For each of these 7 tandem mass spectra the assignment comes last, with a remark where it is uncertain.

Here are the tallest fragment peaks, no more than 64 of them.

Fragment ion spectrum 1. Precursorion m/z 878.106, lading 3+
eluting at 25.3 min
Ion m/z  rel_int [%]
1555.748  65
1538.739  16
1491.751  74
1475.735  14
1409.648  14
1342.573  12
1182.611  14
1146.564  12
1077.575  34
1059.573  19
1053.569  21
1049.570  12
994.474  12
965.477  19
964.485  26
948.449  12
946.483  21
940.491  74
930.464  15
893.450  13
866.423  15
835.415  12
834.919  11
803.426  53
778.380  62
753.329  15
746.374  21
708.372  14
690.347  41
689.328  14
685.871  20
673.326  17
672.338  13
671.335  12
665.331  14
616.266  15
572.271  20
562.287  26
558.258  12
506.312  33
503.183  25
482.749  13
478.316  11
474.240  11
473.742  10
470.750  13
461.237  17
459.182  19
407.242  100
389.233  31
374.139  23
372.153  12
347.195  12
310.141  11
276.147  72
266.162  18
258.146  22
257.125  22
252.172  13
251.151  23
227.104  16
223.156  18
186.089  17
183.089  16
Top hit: HK[Formyl]LVSDGQALPEM[Oxidation]EIHLQTNAEK - 0.45 / [Formyl]-HKLVSDGQALPEM[Oxidation]EIHLQTNAEK - 0.40
Measured neutral mass: 2631.296 Da
Fragment annotation (first sequence): 186.089 = GQ internal | 223.156 = IH-CO internal | 227.104 = PE internal | 251.151 = IH internal | 257.125 = GQA internal | 258.146 = y2-H2O+ | 266.162 = a2+ | 276.147 = b2-H2O+ | 347.195 = y3+ | 372.153 = DGQA internal | 374.139 = PEM[Oxidation] internal | 389.233 = b3-H2O+ | 407.242 = b3+ | 461.237 = y4+ | 470.750 = y8++ | 473.742 = b9-H2O++ | 474.240 = b9-NH3++ | 478.316 = a4+ | 482.749 = b9++ | 503.183 = PEM[Oxidation]E internal | 506.312 = b4+ | 562.287 = y5+ | 616.266 = PEM[Oxidation]EI internal | 665.331 = y11++ | 672.338 = y6-H2O+ | 673.326 = y6-NH3+ | 690.347 = y6+ | 708.372 = b6+ | 753.329 = PEM[Oxidation]EIH internal | 778.380 = y13++ | 803.426 = y7+ | 834.919 = y14++ | 835.415 = y14++ 13C | 893.450 = b8+ | 940.491 = y8+ | 946.483 = b9-H2O+ | 964.485 = b9+ | 1053.569 = y9+ | 1059.573 = b10-H2O+ | 1077.575 = b10+ | 1182.611 = y10+ | 1491.751 = y13-CH4SO+ | 1538.739 = y13-NH3+ | 1555.748 = y13+

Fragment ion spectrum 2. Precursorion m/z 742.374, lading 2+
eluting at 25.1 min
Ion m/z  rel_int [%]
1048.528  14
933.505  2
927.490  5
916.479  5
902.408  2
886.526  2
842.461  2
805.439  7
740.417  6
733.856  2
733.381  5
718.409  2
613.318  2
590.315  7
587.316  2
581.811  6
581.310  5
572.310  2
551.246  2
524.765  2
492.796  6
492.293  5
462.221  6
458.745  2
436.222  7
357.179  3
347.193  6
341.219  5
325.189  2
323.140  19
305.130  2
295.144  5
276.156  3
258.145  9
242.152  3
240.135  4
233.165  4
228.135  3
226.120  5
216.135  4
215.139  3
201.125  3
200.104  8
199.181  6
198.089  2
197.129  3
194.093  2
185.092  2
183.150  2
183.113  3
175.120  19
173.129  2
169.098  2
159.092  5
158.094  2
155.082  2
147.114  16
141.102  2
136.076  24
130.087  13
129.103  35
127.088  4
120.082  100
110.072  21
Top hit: [Formyl]-FFIDQSKKDAEK - 0.85
Modifications: formylation on the N-terminus
Formula: C67H102N16O22
Explained intensity: 62%
Measured neutral mass: 1482.733 Da
Fragment annotation: 120.082 = imm F | 129.103 = y1-H2O+ | 130.087 = y1-NH3+ | 147.114 = y1+ | 216.135 = SK internal | 258.145 = y2-H2O+ | 276.156 = y2+ | 295.144 = a2+ | 305.130 = b2-H2O+ | 323.140 = b2+ | 347.193 = y3+ | 357.179 = IDQ internal | 436.222 = b3+ | 458.745 = y8-NH3++ | 462.221 = y4+ | 524.765 = y9++ | 551.246 = b4+ | 572.310 = y5-H2O+ | 581.310 = y10++ | 581.811 = y10++ 13C | 590.315 = y5+ | 718.409 = y6+ | 733.381 = parent-H2O++ | 733.856 = parent-NH3++ | 805.439 = y7+ | 916.479 = y8-NH3+ | 933.505 = y8+ | 1048.528 = y9+

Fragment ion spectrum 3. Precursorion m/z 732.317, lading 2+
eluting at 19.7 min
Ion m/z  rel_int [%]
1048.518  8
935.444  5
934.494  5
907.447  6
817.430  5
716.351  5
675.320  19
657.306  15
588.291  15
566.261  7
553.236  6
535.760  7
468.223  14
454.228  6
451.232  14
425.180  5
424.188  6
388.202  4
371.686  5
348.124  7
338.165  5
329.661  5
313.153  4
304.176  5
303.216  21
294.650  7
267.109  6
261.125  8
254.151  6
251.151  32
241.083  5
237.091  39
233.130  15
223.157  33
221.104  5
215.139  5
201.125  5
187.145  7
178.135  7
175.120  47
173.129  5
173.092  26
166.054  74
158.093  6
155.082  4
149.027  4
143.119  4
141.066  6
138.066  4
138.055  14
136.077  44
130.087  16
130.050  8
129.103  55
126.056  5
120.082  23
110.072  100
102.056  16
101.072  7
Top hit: HLAEHSPYYEAM[Oxidation] - 0.99
Modifications: oxidation on M12
Formula: C65H90N16O21S
Explained intensity: 60%
Measured neutral mass: 1462.619 Da
Fragment annotation: 102.056 = imm E | 110.072 = imm H | 136.077 = imm Y | 166.054 = y1+ | 173.092 = y2-CH4SO+ | 223.157 = a2+ | 233.130 = PY-CO internal | 237.091 = y2+ | 251.151 = b2+ | 261.125 = PY internal | 267.109 = EH internal | 304.176 = b3-H2O+ | 338.165 = b6++ | 348.124 = y3-H2O+ | 424.188 = PYY internal | 425.180 = AEHS internal | 451.232 = b4+ | 468.223 = b8++ | 588.291 = b5+ | 657.306 = b6-H2O+ | 675.320 = b6+ | 907.447 = a8+ | 935.444 = b8+

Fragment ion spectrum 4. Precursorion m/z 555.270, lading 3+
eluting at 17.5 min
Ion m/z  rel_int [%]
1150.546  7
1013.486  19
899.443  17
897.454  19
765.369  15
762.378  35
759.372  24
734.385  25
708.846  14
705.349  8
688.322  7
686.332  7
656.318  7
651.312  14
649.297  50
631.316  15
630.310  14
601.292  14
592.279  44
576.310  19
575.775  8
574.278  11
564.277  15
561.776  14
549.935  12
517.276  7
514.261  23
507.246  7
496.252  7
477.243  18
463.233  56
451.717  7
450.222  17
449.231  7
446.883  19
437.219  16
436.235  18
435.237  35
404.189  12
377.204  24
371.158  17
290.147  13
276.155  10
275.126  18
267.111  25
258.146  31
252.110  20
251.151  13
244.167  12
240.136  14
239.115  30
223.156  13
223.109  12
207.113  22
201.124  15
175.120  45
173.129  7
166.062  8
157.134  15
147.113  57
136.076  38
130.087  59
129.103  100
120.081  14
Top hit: unidentified
Measured neutral mass: 1662.788 Da

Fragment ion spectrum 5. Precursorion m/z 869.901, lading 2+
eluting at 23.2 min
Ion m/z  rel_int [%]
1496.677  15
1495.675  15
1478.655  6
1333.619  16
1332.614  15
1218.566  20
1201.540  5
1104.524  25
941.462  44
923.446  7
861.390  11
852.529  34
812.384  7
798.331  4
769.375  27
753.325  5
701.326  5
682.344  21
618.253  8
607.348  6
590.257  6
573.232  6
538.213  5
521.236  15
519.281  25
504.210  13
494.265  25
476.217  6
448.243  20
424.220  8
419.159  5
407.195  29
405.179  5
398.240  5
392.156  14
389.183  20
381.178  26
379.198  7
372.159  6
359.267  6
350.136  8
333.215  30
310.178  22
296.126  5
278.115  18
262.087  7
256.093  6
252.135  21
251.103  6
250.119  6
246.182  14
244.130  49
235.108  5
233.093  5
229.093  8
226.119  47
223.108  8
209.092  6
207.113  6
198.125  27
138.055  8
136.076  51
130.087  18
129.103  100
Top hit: unassigned
Measured neutral mass: 1737.787 Da

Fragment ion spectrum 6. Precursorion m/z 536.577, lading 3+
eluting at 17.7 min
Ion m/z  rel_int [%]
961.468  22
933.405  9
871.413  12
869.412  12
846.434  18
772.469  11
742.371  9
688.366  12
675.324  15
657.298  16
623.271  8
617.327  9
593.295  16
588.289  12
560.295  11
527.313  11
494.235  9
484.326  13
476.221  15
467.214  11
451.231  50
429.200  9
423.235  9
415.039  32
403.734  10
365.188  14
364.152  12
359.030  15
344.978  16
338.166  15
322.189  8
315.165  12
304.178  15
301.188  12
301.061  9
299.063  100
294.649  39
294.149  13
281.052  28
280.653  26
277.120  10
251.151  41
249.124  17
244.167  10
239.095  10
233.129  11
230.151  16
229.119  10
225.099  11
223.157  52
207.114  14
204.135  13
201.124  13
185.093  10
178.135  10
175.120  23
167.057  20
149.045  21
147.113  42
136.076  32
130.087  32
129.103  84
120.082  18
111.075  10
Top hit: HLAEHSP[Oxidation]YYEAM[Oxidation]K - 0.75
Measured neutral mass: 1606.709 Da
Fragment annotation: 129.103 = y1-H2O+ | 130.087 = y1-NH3+ | 136.076 = imm Y | 147.113 = y1+ | 223.157 = a2+ | 230.151 = y2-CH4SO+ | 251.151 = b2+ | 277.120 = y2-NH3+ | 294.149 = y2+ | 294.649 = b5++ | 301.188 = y3-CH4SO+ | 304.178 = b3-H2O+ | 322.189 = b3+ | 338.166 = b6++ | 364.152 = SP[Oxidation]Y internal | 365.188 = y3+ | 423.235 = a4+ | 451.231 = b4+ | 476.221 = b8++ | 494.235 = y4+ | 560.295 = a5+ | 588.289 = b5+ | 593.295 = y5-CH4SO+ | 657.298 = y5+ | 675.324 = b6+ | 869.412 = y7-CH4SO+ | 933.405 = y7+

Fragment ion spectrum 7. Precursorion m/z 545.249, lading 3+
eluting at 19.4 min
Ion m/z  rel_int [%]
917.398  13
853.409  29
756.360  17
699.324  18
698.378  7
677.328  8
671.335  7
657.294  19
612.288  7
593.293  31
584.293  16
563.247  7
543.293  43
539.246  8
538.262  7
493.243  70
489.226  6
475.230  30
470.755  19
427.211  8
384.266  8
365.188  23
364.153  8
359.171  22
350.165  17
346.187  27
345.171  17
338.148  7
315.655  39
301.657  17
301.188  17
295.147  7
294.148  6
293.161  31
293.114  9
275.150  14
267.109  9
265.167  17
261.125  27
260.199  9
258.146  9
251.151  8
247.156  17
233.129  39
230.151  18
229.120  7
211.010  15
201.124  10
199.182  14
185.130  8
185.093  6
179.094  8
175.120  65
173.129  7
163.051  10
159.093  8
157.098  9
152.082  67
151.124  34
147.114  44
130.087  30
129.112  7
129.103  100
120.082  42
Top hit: [Acetyl]-HLAEHSPYYEAM[Oxidation]K - 0.85
Modifications: acetylation on the N-terminus and oxidation on M12
Formula: C73H104N18O23S
Explained intensity: 56%
Measured neutral mass: 1632.725 Da
Fragment annotation: 129.103 = y1-H2O+ | 130.087 = y1-NH3+ | 147.114 = y1+ | 152.082 = a1+ | 230.151 = y2-CH4SO+ | 265.167 = a2+ | 275.150 = b2-H2O+ | 293.161 = b2+ | 294.148 = y2+ | 301.188 = y3-CH4SO+ | 315.655 = b5++ | 338.148 = AEH internal | 346.187 = b3-H2O+ | 350.165 = b6-H2O++ | 359.171 = b6++ | 364.153 = YEA internal | 365.188 = y3+ | 475.230 = b4-H2O+ | 489.226 = b8++ | 493.243 = b4+ | 539.246 = parent-H2O+++ | 593.293 = y5-CH4SO+ | 612.288 = b5-H2O+ | 657.294 = y5+ | 699.324 = b6-H2O+ | 756.360 = y6-CH4SO+ | 853.409 = y7-CH4SO+

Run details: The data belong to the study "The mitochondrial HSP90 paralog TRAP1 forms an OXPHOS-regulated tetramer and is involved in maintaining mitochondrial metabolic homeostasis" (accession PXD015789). Sample from Homo sapiens. The sample: strain: HEK293T; material: mitochondrial lysate pull-down; treatment: bait: TRAP1 E115A/R402A (low ATPase). Protein digestion was performed with trypsin. The instrument was Q Exactive, and the fragmentation method was HCD.